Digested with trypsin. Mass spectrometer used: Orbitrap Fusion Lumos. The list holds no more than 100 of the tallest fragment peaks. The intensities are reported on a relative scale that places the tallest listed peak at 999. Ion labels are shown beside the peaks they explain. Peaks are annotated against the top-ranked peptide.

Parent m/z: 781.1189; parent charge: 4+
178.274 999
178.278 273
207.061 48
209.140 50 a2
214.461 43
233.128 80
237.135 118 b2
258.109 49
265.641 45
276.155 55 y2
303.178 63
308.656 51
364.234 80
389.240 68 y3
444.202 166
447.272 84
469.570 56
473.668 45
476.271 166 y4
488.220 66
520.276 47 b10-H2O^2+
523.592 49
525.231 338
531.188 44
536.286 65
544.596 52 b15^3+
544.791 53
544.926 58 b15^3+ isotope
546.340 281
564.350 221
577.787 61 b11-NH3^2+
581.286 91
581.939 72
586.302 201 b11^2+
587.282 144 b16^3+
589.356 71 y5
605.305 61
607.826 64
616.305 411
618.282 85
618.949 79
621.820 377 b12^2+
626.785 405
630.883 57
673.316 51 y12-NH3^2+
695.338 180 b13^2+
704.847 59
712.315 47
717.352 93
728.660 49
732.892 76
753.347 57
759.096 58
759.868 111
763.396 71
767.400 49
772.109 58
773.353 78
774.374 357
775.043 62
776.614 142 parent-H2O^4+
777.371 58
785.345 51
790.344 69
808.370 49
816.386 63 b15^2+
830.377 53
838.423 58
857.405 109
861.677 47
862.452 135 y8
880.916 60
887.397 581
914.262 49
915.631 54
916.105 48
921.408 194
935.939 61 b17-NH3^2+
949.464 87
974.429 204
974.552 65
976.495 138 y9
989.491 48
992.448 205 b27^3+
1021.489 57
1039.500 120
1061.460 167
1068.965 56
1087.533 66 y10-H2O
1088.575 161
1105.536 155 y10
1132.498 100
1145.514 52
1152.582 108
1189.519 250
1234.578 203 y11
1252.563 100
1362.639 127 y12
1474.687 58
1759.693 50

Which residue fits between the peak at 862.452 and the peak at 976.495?
The spacing comes out at 114.043. That corresponds to asparagine (N), residue mass 114.043.

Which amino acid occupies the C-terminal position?
K, lysine.

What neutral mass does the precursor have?
The value is 3120.446 Da, the product of (m/z − 1.00728) and 4.

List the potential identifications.
HVINIHTGNANAM[Oxidation]QNQQEENGSEISIEK
Estimated confidence: firm

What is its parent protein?
Minichromosome maintenance protein 5 (MCM5, P29496), residues 571 to 598.

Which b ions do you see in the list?
b2, b11, b12, b13, b15, b16 and b27.

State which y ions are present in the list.
y2, y3, y4, y5, y8, y9, y10, y11 and y12.